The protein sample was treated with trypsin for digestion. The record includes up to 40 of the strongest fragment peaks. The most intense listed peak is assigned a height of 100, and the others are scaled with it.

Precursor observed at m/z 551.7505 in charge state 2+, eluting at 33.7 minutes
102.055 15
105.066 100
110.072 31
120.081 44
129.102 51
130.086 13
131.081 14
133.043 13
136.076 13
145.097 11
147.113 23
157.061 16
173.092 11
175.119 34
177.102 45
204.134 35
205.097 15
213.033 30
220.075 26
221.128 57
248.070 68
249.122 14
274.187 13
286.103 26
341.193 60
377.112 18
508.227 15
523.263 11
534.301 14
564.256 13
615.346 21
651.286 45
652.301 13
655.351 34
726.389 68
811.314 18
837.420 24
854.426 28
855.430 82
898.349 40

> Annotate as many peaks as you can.
| m/z | ion |
|---|---|
| 147.113 | y1 |
| 204.134 | y2 |
| 341.193 | y3 |
| 655.351 | y6 |
| 726.389 | y7 |
| 855.430 | y8 |
| 248.070 | b2 |
| 377.112 | b3 |
| 129.102 | y1-H2O |
| 130.086 | y1-NH3 |
| 837.420 | y8-H2O |
| 220.075 | a2 |
| 102.055 | immonium E |
| 110.072 | immonium H |
| 133.043 | immonium C(cam) |

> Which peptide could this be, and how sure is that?
SC(+57.02)EASNIHGK
ID confidence: very strong

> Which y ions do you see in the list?
y1, y2, y3, y6, y7 and y8.

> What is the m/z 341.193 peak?
The peak at m/z 341.193 is assigned to y3, which represents the last 3 residues (HGK), charge 1+.

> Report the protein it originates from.
Basal cell adhesion molecule (Bcam, Q9R069), residues 515 to 524.